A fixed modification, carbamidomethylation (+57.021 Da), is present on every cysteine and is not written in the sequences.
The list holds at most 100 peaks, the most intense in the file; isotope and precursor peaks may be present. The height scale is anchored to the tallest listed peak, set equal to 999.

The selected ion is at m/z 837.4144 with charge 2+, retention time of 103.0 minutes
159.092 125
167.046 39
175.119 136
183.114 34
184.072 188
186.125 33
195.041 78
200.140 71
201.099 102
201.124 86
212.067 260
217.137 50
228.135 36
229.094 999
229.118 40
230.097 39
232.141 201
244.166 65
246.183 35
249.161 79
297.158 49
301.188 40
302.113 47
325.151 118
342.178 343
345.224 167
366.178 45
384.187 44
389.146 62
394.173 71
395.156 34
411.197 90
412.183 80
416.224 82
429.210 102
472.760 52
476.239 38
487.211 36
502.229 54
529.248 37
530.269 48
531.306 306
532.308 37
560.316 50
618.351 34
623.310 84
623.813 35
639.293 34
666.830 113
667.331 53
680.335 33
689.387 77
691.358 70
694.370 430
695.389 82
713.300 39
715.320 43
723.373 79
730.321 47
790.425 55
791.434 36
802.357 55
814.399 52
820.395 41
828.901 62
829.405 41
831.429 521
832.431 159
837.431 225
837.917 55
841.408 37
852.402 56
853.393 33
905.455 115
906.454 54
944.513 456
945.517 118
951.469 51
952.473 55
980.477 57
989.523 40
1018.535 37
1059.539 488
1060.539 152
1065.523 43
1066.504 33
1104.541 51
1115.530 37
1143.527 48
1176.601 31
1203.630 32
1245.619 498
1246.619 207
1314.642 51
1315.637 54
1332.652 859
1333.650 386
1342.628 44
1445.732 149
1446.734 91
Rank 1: NNLSWDIHYWIGR (0.99)
Modifications: none; Calculated mass: 1672.8110 Da; Precursor mass error: +1.9 ppm; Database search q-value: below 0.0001; Organism: Bombyx mori; Observed mass: 1672.814 Da; Order not shown by the fragments: none
Fragment annotation: imm W = 159.092, y(1) = 175.119, int(LS-H2O) = 183.114, int(NL-CO) = 200.140, a(2) = 201.099, int(LS) = 201.124, b(2)-NH3 = 212.067, int(NL) = 228.135, b(2) = 229.094, int(DI) = 229.118, b(2)+i = 230.097, y(2) = 232.141, int(WD) = 302.113, b(3)-NH3 = 325.151, b(3) = 342.178, y(3) = 345.224, int(DIH) = 366.178, int(SWD) = 389.146, b(4)-H2O = 411.197, b(4)-NH3 = 412.183, b(4) = 429.210, y(7)(2+) = 472.760, int(HYW) = 487.211, int(LSWD) = 502.229, y(8)(2+) = 530.269, y(4) = 531.306, y(4)+i = 532.308, y(9)(2+) = 623.310, y(9)(2+)+i = 623.813, y(10)(2+) = 666.830, y(10)(2+)+i = 667.331, y(5) = 694.370, y(11)(2+) = 723.373, b(6) = 730.321, y(6)-NH3 = 814.399, precursor-NH3(2+) = 828.901, precursor-NH3(2+)+i = 829.405, y(6) = 831.429, y(6)+i = 832.431, y(7) = 944.513, y(7)+i = 945.517, y(8) = 1059.539, y(8)+i = 1060.539, a(9) = 1115.530, b(9) = 1143.527, y(9) = 1245.619, y(9)+i = 1246.619, y(10)-H2O = 1314.642, y(10)-NH3 = 1315.637, y(10) = 1332.652, y(10)+i = 1333.650, y(11) = 1445.732, y(11)+i = 1446.734

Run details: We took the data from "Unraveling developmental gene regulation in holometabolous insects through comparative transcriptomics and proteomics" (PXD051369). This one is from Bombyx mori. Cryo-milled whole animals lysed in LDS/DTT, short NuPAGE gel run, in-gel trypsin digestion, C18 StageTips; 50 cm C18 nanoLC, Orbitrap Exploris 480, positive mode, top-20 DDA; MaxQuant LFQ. Recorded for this sample: material: whole animal; time: pupa, day 3 post-pupation; stage: pupa. The enzyme used for digestion was trypsin. Instrument used: Orbitrap Exploris 480. Fragmentation used: HCD.